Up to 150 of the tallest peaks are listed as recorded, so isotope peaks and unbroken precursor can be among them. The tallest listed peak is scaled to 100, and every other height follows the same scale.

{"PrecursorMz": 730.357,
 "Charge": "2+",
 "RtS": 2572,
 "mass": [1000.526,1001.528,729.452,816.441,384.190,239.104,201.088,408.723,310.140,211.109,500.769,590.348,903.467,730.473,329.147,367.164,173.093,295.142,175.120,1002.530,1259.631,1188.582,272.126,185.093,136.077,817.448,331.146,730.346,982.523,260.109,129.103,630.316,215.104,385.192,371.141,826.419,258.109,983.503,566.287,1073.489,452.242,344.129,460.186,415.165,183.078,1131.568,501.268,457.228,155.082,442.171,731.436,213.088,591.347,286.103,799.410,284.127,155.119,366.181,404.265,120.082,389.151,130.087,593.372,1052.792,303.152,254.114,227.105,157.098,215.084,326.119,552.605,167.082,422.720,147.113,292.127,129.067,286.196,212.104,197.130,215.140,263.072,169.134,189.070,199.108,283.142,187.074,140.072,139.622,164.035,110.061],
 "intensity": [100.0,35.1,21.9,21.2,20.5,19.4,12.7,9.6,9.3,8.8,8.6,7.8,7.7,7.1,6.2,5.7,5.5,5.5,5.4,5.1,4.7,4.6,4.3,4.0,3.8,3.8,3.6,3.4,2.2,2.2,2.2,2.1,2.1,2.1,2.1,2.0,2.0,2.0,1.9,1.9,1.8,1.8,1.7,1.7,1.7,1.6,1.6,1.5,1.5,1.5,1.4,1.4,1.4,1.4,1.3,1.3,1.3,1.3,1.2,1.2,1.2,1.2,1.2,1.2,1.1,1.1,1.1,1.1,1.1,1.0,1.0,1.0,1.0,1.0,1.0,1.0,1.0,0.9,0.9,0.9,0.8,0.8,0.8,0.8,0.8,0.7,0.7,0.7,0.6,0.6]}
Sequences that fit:
1. AEAGMPSPEWTKR | 99%
Modifications: none | Elemental formula: C63H98N18O20S | Backbone bonds with an ion: 9 of 12 | From protein: Pseudouridylate synthase TRUB1 (TRUB1, Q8WWH5) | Protein positions: 95-107 | Organism: Homo sapiens | Residues the ladder does not order: A1-E2, P8-E9, T11-K12
Annotation: y8 (1000.526), y8 iso1 (1001.528), y6 (816.441), b2 (201.088), y6²⁺ (408.723), y8²⁺ (500.769), y4 (590.348), y7 (903.467), b4 (329.147), a2 (173.093), y1 (175.120), y8 iso2 (1002.530), y11 (1259.631), y10 (1188.582), b3 (272.126), int PS (185.093), y6 iso1 (817.448), y8-H2O (982.523), int AGM (260.109), y11²⁺ (630.316), int EAG (258.109), y8-NH3 (983.503), y9²⁺ (566.287), y7²⁺ (452.242), b5 (460.186), b2-H2O (183.078), y9 (1131.568), y8²⁺ iso1 (501.268), y4 iso1 (591.347), y6-NH3 (799.410), y3 (404.265), int EAGM (389.151), b3-H2O (254.114), int PE (227.105), int PS-CO (157.098), int PS-H2O (167.082), int AG (129.067), int GM (189.070), int PE-CO (199.108)

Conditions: This one is from Homo sapiens. For these spectra the fragmentation method was HCD.